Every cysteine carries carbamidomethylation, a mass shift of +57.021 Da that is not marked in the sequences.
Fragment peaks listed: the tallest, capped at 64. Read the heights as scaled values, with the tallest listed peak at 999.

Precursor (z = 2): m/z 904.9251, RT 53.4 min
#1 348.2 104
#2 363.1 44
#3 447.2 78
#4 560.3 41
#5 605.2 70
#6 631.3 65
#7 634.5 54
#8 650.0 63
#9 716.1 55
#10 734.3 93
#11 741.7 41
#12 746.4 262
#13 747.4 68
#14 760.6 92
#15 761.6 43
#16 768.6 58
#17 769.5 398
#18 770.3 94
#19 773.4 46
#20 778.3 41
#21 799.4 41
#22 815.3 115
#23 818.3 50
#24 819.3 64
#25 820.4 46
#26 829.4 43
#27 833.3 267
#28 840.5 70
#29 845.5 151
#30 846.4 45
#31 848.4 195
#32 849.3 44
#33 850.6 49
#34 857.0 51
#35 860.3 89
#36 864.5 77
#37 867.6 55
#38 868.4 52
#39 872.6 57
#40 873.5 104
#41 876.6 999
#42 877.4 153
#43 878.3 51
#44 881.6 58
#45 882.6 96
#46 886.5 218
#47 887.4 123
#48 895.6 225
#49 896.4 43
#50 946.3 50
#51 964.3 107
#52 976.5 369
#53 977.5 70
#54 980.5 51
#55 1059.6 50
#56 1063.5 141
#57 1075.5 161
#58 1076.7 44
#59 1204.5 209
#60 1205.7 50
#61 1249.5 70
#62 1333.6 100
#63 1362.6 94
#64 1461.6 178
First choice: SCDLEEVMVDALVSNK
Confidence in the match: 0.99
Molecular formula: C74H125N19O29S2 | Precursor mass error: +1.4 ppm | Intensity explained: 43% | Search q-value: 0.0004
Matched peaks:
* 348.2 = y3
* 363.1 = b3
* 447.2 = y4
* 560.3 = y5
* 605.2 = b5
* 631.3 = y6
* 716.1 = b6-H2O
* 734.3 = b6
* 746.4 = y7
* 747.4 = y7 isotope
* 815.3 = b7-H2O
* 833.3 = b7
* 845.5 = y8
* 846.4 = y8 isotope
* 946.3 = b8-H2O
* 964.3 = b8
* 976.5 = y9
* 977.5 = y9 isotope
* 1063.5 = b9
* 1075.5 = y10
* 1076.7 = y10 isotope
* 1204.5 = y11
* 1205.7 = y11 isotope
* 1249.5 = b11
* 1333.6 = y12
* 1362.6 = b12
* 1461.6 = b13

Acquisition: Fragmentation: CID; instrument: Orbitrap Fusion ETD. Fragments were measured at unit resolution, so match them within 0.5 m/z. Material: synthetic peptides.